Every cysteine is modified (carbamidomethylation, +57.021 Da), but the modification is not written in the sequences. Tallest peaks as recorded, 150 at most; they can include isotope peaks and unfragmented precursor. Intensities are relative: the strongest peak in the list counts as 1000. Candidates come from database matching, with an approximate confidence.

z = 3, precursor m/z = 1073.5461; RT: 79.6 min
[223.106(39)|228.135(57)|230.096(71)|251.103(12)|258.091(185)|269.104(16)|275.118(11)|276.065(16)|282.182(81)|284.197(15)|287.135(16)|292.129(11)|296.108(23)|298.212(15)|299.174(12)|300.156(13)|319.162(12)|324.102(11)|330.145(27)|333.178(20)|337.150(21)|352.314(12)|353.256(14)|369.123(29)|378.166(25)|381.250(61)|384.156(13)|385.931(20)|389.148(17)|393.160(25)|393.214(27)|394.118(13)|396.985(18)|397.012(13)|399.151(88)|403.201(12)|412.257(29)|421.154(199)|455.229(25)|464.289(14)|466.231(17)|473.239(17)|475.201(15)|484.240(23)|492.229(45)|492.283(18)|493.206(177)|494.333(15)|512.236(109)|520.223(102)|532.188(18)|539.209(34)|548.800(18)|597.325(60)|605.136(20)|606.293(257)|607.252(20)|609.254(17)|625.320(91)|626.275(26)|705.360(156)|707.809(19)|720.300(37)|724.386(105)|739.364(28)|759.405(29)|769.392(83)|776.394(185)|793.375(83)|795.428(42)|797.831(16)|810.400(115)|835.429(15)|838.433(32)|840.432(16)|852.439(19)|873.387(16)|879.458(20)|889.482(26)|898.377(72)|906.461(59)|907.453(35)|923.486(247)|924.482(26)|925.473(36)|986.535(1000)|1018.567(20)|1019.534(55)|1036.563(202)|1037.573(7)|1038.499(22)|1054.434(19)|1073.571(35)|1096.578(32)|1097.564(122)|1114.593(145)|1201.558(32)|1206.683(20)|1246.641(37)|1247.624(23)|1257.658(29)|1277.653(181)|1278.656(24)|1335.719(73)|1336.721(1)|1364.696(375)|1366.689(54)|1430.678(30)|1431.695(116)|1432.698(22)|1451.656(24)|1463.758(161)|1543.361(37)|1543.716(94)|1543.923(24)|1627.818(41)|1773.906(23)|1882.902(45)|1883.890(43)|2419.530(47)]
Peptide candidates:
* AILNPGDEIIVAEPCYVSYQPLAVLCDAK (confident, 99%)
Formula: C144H228N34O45S2 | Calculated mass: 3217.6039 Da | Precursor mass error: +3.9 ppm | Share of listed intensity explained: 71% | Bond coverage: 18 of 28 | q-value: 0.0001 | Measured neutral mass: 3217.616 Da | Order not shown by the fragments: A1-L3, P5-E8, V11-A12, P14-Y16, D27-K29
Assigned peaks:
223.11 → internal-SY-CO
228.14 → internal-LN
230.10 → internal-PC-CO
251.10 → internal-SY
258.09 → internal-PC
276.07 → internal-CD
282.18 → internal-PLA
284.20 → internal-IVA
292.13 → internal-YQ
296.11 → internal-CY-CO
298.21 → b3+
300.16 → internal-VAE
324.10 → internal-CY
333.18 → y3+
381.25 → internal-PLAV
389.15 → internal-LCD
399.15 → internal-PGDE
412.26 → b4+
421.15 → internal-PCY
475.20 → y4-H2O+
492.28 → b5-NH3+
493.21 → y4+
494.33 → internal-PLAVL
512.24 → internal-PGDEI
520.22 → internal-PCYV
548.80 → y10-H2O++
606.29 → y5+
607.25 → internal-PCYVS
625.32 → internal-PGDEII
705.36 → y6+
776.39 → y7+
793.38 → b8-NH3+
810.40 → b8+
889.48 → y8+
906.46 → b9-NH3+
923.49 → b9+
924.48 → b9+ 13C
986.54 → y9+
1018.57 → b10-H2O+
1019.53 → b10-NH3+
1036.56 → b10+
1037.57 → b10+ 13C
1096.58 → y10-H2O+
1097.56 → y10-NH3+
1114.59 → y10+
1206.68 → b12+
1277.65 → y11+
1278.66 → y11+ 13C
1335.72 → b13+
1336.72 → b13+ 13C
1364.70 → y12+
1463.76 → y13+

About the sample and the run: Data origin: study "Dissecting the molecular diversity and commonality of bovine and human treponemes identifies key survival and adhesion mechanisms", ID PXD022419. Protease used: trypsin. Instrument of acquisition: Q Exactive.